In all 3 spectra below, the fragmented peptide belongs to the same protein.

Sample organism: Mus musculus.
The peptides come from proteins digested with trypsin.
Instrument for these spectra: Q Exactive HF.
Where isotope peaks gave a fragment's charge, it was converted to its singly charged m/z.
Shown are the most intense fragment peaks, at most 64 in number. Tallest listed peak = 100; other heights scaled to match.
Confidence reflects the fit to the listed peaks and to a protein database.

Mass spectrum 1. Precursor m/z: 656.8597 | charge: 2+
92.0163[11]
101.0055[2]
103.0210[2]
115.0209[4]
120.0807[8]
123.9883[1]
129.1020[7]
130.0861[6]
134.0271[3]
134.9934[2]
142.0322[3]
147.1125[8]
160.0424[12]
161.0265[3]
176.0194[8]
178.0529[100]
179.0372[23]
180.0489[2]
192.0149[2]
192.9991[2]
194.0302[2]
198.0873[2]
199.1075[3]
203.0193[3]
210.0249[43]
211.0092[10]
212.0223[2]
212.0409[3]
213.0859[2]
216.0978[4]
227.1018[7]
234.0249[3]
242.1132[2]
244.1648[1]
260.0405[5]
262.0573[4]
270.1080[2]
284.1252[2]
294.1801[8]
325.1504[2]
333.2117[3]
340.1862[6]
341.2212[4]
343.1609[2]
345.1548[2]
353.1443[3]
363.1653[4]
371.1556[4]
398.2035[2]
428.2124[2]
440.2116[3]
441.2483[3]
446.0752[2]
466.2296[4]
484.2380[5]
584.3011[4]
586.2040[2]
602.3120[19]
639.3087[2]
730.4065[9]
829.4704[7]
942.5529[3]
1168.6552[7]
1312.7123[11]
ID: SGPELVKPGDSVK
Reliability: very strong, 99%
Competing matches: nothing close
What each peak is: 147.11 (y1); 333.21 (y3); 602.31 (y6); 730.41 (y7); 829.47 (y8); 942.55 (y9); 1168.66 (y11); 242.11 (b3); 371.16 (b4); 484.24 (b5); 129.10 (y1-H2O); 130.09 (y1-NH3); 584.30 (y6-H2O); 353.14 (b4-H2O); 466.23 (b5-H2O); 343.16 (a4); 1312.71 (prec)

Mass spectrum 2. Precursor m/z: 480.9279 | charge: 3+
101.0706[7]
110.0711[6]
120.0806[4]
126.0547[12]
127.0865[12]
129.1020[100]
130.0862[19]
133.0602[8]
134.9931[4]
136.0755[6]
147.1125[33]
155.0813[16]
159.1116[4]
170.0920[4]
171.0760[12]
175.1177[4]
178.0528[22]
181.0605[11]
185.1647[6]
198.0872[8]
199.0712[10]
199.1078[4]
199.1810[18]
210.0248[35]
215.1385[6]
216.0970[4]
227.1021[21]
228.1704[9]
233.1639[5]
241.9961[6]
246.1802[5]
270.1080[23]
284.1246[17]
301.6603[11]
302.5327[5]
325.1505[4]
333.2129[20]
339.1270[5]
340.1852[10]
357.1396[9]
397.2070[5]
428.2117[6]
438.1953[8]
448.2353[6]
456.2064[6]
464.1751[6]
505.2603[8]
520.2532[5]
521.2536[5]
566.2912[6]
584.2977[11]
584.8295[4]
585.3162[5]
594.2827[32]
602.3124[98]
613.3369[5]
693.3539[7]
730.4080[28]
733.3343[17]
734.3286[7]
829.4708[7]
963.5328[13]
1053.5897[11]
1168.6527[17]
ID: QSGPELVKPGDSVK
Reliability: very strong, 99%
Competing matches: nothing close
What each peak is: 147.11 (y1); 246.18 (y2); 333.21 (y3); 448.24 (y4); 505.26 (y5); 602.31 (y6); 301.66 (y6++); 730.41 (y7); 829.47 (y8); 1168.65 (y11); 584.83 (y11++); 613.34 (y12++); 216.10 (b2); 129.10 (y1-H2O); 130.09 (y1-NH3); 228.17 (y2-H2O); 584.30 (y6-H2O); 1053.59 (y10-H2O); 198.09 (b2-H2O); 199.07 (b2-NH3); 594.28 (b6-H2O); 693.35 (b7-H2O); 101.07 (a1); 127.09 (int. GP-CO); 155.08 (int. GP); 199.11 (int. PE-CO); 227.10 (int. PE); 270.11 (int. PGD); 284.12 (int. GPE); 340.19 (int. PEL); 357.14 (int. PGDS); 397.21 (int. GPEL); 456.21 (int. PGDSV)

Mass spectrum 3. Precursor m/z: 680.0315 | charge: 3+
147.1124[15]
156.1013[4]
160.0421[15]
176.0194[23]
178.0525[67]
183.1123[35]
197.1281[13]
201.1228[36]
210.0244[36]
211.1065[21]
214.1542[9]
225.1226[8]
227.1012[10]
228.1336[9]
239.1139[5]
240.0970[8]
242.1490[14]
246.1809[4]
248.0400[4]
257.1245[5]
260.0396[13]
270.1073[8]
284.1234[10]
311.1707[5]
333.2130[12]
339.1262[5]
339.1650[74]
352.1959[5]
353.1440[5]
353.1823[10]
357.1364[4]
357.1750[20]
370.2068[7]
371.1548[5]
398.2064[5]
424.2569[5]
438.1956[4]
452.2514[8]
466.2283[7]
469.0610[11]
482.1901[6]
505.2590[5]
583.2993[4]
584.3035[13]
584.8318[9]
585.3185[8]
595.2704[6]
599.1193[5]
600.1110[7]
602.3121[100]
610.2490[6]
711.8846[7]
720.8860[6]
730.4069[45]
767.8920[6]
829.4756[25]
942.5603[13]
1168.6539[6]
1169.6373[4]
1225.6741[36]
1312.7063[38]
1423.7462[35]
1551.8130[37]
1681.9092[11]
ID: EVQLQQSGPELVKPGDSVK
Reliability: very strong, 99%
Competing matches: nothing close
What each peak is: 147.11 (y1); 246.18 (y2); 333.21 (y3); 505.26 (y5); 602.31 (y6); 730.41 (y7); 829.48 (y8); 942.56 (y9); 1168.65 (y11); 584.83 (y11++); 1225.67 (y12); 1312.71 (y13); 720.89 (y14++); 1681.91 (y16); 357.18 (b3); 584.30 (y6-H2O); 1423.75 (y14-NH3); 711.88 (y14-H2O++); 211.11 (b2-H2O); 339.17 (b3-H2O); 452.25 (b4-H2O); 201.12 (a2); 214.15 (int. QL-CO); 227.10 (int. PE); 228.13 (int. VQ); 242.15 (int. QL); 257.12 (int. QQ); 270.11 (int. PGD); 284.12 (int. GPE); 357.14 (int. PGDS); 370.21 (int. QLQ); 371.15 (int. SGPE)

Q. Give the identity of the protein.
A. Immunoglobulin heavy variable V1-20 (Ighv1-20, A0A0A6YX66).

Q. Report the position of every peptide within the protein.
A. EVQLQQSGPELVKPGDSVK (20-38), QSGPELVKPGDSVK (25-38), SGPELVKPGDSVK (26-38).

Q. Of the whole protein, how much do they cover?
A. Of the 117 residues in the protein, the peptides cover 19, or 16%.